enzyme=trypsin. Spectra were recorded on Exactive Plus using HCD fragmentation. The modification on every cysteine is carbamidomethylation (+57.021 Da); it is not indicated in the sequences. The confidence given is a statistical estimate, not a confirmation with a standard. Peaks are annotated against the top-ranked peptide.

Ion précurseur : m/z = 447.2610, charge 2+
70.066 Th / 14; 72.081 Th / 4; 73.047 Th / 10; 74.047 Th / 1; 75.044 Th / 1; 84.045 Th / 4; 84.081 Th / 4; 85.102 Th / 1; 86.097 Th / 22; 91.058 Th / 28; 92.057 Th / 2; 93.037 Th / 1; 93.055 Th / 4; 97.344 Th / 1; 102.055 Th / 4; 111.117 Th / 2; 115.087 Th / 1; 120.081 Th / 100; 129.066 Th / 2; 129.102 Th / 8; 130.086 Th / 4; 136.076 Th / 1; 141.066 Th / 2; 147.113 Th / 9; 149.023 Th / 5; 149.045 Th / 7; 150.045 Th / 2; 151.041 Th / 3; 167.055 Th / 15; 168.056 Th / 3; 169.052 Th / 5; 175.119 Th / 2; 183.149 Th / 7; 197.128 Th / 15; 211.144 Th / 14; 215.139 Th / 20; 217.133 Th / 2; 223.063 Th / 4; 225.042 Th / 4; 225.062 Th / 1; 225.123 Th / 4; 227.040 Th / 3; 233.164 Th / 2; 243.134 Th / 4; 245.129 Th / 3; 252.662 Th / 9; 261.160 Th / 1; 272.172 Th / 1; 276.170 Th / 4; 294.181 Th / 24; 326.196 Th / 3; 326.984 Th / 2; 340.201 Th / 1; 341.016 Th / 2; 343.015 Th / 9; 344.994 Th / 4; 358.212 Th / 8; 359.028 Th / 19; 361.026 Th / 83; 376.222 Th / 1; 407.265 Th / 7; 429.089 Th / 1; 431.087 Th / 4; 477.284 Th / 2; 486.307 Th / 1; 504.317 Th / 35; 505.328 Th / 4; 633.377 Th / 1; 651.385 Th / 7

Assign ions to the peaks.
  147.11 y1 +K
  294.18 y2 +F
  407.27 y3 +L
  504.32 y4 +P
  252.66 y4(2+)
  651.39 y5 +F
  326.20 y5(2+)
  243.13 b2 +EL
  129.10 y1-H2O
  130.09 y1-NH3
  276.17 y2-H2O
  486.31 y4-H2O
  225.12 b2-H2O
  102.06 a1
  215.14 a2
  183.15 internal PL-CO
  211.14 internal PL
  217.13 internal FP-CO
  233.16 internal LF-CO
  245.13 internal FP
  261.16 internal LF
  358.21 internal LFP
  70.07 Imm-P
  84.05 Imm-E-H2O
  84.08 Imm-K-NH3
  86.10 Imm-L/I
  120.08 Imm-F

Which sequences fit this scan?
ELFPLFK, probability 0.99

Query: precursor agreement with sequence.
The m/z should be 447.2602 in theory, so the error is +1.8 ppm.

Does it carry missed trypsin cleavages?
None present.

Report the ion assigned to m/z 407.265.
m/z 407.265 is assigned as y3, that is, the last 3 residues (LFK), charge 1+.

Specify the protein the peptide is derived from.
4-hydroxy-tetrahydrodipicolinate synthase (dapA, Q2RJK7), residues 236 to 242 (shared; other genes: 1).